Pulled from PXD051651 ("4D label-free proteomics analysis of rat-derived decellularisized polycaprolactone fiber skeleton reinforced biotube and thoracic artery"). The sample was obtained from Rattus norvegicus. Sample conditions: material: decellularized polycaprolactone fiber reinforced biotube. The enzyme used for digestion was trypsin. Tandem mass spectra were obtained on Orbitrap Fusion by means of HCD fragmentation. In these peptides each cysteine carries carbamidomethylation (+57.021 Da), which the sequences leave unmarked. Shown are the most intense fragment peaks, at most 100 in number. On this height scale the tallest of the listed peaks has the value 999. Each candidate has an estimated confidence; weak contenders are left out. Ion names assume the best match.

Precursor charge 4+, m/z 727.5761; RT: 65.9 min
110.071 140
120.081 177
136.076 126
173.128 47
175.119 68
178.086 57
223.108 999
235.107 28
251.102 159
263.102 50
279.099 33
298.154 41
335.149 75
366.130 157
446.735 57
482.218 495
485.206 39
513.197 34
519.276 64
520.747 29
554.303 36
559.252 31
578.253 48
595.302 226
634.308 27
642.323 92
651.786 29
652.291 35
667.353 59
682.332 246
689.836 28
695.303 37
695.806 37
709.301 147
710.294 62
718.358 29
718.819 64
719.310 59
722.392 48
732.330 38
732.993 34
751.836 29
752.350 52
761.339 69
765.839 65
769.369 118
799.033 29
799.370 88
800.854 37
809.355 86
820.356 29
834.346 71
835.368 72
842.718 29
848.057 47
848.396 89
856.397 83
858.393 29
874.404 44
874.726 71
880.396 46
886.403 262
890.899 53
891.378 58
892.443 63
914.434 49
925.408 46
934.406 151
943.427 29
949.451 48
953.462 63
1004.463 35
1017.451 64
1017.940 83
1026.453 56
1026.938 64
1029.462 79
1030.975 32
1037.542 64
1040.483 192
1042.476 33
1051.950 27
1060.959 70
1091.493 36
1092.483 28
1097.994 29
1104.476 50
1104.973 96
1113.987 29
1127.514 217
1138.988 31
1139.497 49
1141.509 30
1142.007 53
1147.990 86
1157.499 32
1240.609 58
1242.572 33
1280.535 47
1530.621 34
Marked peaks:
- y(1) +R, 175.119
- y(2) +C, 335.149
- y(3) +F, 482.218
- y(4) +L, 595.302
- y(4)++, 298.154
- y(5) +S, 682.332
- y(6) +S, 769.369
- y(7) +S, 856.397
- y(8) +S, 943.427
- y(9) +P, 1040.483
- y(9)++, 520.747
- y(10) +S, 1127.514
- y(11) +I, 1240.609
- y(14)++ +GYH, 799.370
- y(17)++ +ATQ, 949.451
- y(18)++ +C, 1029.462
- y(19)++ +H, 1097.994
- y(19)+++, 732.330
- y(20)++ +S, 1141.509
- y(20)+++, 761.339
- y(21)+++ +I, 799.033
- y(22)+++ +F, 848.057
- y(23)+++ +D, 886.403
- b(2) +SY, 251.102
- b(3) +D, 366.130
- b(4) +F, 513.197
- b(13), 1530.621
- b(14)++ +H, 834.346
- b(15)++ +I, 890.899
- b(16)++ +S, 934.406
- b(18)++ +PS, 1026.453
- b(22)+++, 809.355
- b(23)+++ +F, 858.393
- y(8)-H2O, 925.408
- b(6)-H2O, 695.303
- b(18)-H2O++, 1017.451
- b(18)-NH3++, 1017.940
- b(19)-H2O++, 1060.959
- b(20)-H2O++, 1104.476
- b(20)-NH3++, 1104.973
- b(21)-H2O++, 1147.990
- a(2), 223.108
- a(4), 485.206
- internal DF-CO, 235.107
- internal DF, 263.102
- internal YD, 279.099
- Imm-H, 110.071
- Imm-F, 120.081
- Imm-Y, 136.076
- y(22)+++ iso1, 848.396
- y(20)++ iso1, 1142.007
Best candidate: SYDFISHCATQGYHISPSSSSLFCR - near certain
Modifications: only the fixed ones | Monoisotopic mass: 2906.2752 Da | Cleavages seen: 20 of 24 | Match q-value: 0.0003 | Protein's organism: Rattus norvegicus | Precursor neutral mass: 2906.275 Da | Residues whose order the peaks leave open: S1-Y2, A9-Q11, G12-Y13